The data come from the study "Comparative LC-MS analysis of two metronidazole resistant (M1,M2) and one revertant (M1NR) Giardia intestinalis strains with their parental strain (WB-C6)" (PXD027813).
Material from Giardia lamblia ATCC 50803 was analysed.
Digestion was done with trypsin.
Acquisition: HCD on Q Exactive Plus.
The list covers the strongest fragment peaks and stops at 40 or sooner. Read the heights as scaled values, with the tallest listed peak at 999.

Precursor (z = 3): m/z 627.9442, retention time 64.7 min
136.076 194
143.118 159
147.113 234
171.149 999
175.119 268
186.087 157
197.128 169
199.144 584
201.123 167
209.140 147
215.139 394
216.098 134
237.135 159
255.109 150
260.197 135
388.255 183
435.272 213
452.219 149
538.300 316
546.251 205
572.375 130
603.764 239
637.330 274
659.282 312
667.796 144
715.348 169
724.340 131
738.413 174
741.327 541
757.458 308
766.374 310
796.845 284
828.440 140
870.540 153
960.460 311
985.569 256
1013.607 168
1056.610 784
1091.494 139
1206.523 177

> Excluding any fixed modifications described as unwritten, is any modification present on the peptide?
Modifications to report: none.

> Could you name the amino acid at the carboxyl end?
The residue is arginine (R).

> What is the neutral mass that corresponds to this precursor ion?
From (m/z − 1.00728) × 3 we get 1880.811 Da.

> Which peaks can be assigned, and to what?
{"175.12": "y1 +R", "435.27": "y3 +LF", "637.33": "y5 +SD", "766.37": "y6 +E", "452.22": "y7++ +H", "960.46": "y8 +G", "1091.49": "y9 +M", "546.25": "y9++", "1206.52": "y10 +D", "603.76": "y10++", "667.80": "y11++ +Q", "741.33": "y12++ +F", "186.09": "b3 +AGG", "796.85": "y13-NH3++", "255.11": "b4-H2O", "659.28": "b7-NH3"}

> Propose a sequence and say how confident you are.
  AGGSQFQDMGHESDLFR	0.99
Probable second peptide in the scan: VVADLNAAILQK/2 at m/z 627.87, with y1 147.11, b2 199.14, y3 388.26, y5 572.38, y7 757.46, y8 870.54, y9 985.57, y10 1056.61